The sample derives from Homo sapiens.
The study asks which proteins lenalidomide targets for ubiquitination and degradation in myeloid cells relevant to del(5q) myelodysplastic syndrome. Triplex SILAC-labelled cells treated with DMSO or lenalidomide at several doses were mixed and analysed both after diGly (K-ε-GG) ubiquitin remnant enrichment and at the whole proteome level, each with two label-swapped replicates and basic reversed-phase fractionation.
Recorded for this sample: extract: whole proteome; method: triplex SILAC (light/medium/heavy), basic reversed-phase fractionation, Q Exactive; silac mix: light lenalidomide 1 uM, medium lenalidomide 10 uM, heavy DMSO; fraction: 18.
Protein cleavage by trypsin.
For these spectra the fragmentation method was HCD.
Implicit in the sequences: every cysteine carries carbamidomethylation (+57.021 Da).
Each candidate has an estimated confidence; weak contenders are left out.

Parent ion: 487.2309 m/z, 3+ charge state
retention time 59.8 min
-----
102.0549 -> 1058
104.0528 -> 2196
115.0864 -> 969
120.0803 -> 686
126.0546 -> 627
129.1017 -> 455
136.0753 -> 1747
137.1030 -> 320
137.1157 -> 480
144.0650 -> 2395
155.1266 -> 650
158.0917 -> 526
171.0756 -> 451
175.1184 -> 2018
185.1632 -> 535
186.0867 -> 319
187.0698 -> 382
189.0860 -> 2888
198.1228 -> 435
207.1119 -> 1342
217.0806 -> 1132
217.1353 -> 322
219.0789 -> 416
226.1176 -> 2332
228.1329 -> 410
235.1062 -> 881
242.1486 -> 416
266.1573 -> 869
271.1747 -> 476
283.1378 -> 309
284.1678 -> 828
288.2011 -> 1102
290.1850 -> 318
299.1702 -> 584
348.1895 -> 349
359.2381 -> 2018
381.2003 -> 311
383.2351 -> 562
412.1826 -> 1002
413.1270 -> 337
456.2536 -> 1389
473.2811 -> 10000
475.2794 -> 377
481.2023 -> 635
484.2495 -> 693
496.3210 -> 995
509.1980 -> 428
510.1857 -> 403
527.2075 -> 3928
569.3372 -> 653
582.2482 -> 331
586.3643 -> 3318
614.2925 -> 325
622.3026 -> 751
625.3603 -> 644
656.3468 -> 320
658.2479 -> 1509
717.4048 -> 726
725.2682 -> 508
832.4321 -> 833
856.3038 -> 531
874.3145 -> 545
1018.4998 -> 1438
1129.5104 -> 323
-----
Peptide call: DTPQGEDMLNAIR
Confidence: high, 99%
Formula: C59H98N18O23S | Calculated monoisotopic mass: 1458.6773 Da | Error: -4.4 ppm | Share of listed intensity explained: 69% | From protein: Protein MTSS 1 (MTSS1, O43312) | Protein positions: 724-736 | Measured neutral mass: 1458.671 Da
Ion assignments: 102.0549 (E immonium) | 104.0528 (M immonium) | 158.0917 (y1-NH3) | 175.1184 (y1) | 186.0867 (internal QG) | 187.0698 (internal GE) | 189.0860 (a2) | 198.1228 (internal PQ-CO) | 217.0806 (b2) | 226.1176 (internal PQ) | 228.1329 (internal LN) | 271.1747 (y2-NH3) | 283.1378 (internal PQG) | 288.2011 (y2) | 299.1702 (internal LNA) | 359.2381 (y3) | 412.1826 (internal PQGE) | 456.2536 (y4-NH3) | 473.2811 (y4) | 481.2023 (b5-H2O) | 527.2075 (internal PQGED) | 569.3372 (y5-NH3) | 586.3643 (y5) | 622.3026 (y11++) | 658.2479 (internal PQGEDM) | 717.4048 (y6) | 725.2682 (b7-H2O) | 832.4321 (y7) | 856.3038 (b8-H2O) | 874.3145 (b8) | 1018.4998 (y9)